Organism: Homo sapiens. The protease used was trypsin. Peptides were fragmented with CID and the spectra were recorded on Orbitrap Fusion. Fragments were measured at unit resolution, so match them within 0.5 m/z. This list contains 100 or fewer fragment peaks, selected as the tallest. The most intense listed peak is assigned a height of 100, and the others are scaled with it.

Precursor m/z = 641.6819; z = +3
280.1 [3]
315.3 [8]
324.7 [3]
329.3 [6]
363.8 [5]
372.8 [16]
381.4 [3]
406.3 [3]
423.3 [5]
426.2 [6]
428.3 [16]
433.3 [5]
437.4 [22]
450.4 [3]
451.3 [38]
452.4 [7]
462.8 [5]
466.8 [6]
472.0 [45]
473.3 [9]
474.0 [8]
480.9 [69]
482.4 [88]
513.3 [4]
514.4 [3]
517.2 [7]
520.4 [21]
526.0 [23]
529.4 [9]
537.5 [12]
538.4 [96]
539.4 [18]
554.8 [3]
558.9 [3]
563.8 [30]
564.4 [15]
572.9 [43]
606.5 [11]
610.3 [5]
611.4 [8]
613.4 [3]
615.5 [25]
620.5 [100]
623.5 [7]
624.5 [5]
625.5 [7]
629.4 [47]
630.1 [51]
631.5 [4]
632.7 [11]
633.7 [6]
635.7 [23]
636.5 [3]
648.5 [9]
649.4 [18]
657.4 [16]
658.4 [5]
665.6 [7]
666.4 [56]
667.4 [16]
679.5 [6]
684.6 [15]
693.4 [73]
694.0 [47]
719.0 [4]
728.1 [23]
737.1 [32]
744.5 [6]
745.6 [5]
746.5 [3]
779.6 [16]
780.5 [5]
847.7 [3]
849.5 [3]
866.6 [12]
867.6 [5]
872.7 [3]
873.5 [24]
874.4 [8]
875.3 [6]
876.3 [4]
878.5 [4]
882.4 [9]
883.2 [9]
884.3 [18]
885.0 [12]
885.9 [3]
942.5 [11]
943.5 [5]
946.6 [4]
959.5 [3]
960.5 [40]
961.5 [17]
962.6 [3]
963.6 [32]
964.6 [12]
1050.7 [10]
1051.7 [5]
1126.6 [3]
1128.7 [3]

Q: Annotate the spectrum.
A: b4^2+ at 372.8, b5^2+ at 437.4, y1 at 451.3, y1 isotope at 452.4, b6-H2O^2+ at 472.0, y6-H2O^2+ at 473.3, b6^2+ at 480.9, y6^2+ at 482.4, y7^2+ at 526.0, b7^2+ at 529.4, y2 at 538.4, y2 isotope at 539.4, b8-H2O^2+ at 563.8, b8^2+ at 572.9, b9-H2O^2+ at 620.5, a3 or b9^2+ at 629.4, prec-H2O^3+ at 635.7, y3-H2O at 648.5, y3-NH3 at 649.4, b3 at 657.4, b3 isotope at 658.4, y3 at 666.4, y3 isotope at 667.4, b10-H2O^2+ at 684.6, b10^2+ at 693.4, b11-H2O^2+ at 728.1, b11^2+ at 737.1, b4 at 744.5, y4 at 779.6, y4 isotope at 780.5, y5-NH3 at 849.5, y5 at 866.6, y5 isotope at 867.6, b5 at 873.5, b5 isotope at 874.4, b6 at 960.5, b6 isotope at 961.5, y6 at 963.6, y6 isotope at 964.6, y7 at 1050.7, y7 isotope at 1051.7

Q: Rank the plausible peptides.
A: [+304.2071]-QSHSESPSLQSK[+304.2071]
Match confidence: very high
Competing matches: none

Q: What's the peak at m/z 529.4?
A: Identity of m/z 529.4: b7^2+ - the first 7 residues (QSHSESP), charge 2+.